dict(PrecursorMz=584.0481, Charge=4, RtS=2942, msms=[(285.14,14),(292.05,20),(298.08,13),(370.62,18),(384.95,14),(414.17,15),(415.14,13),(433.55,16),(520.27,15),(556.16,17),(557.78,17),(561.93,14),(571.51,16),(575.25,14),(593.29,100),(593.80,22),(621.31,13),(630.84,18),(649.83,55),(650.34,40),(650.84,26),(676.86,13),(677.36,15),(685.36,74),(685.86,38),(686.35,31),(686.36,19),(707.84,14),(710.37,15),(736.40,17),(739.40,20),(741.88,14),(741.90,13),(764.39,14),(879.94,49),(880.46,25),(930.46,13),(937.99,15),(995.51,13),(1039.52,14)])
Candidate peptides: {"AVC(cam)MISNSTAIAEVFARIDHK": "90%"}
Modified residues: carbamidomethylation on C3
Mass error: -1.5 ppm
Backbone bonds with an ion: 7 of 20
Observed mass: 2332.163 Da
Stretches of unproven order: A1-I5, S6-N7, A12-F15, A16-K21
Peak assignments:
y14 3+: 520.27
b5: 575.25
y10 2+: 593.29
y11 2+: 649.83
y12 2+: 685.36
y13 2+: 736.40
y6: 739.40
y16 2+: 879.94

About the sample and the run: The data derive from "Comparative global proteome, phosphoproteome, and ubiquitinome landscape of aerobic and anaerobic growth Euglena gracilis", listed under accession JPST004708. Derived from Euglena gracilis. Recorded for this sample: strain: NIES-48; material: cells; treatment: aerobic; medium: nitrogen-free modified Cramer-Myers medium pH 3.5; extract: K-epsilon-GG ubiquitin remnant peptide enrichment; method: timsTOF HT, 60 min gradient, DDA. The peptides come from proteins digested with trypsin. MS2 resolution: low (0.5 m/z tolerance).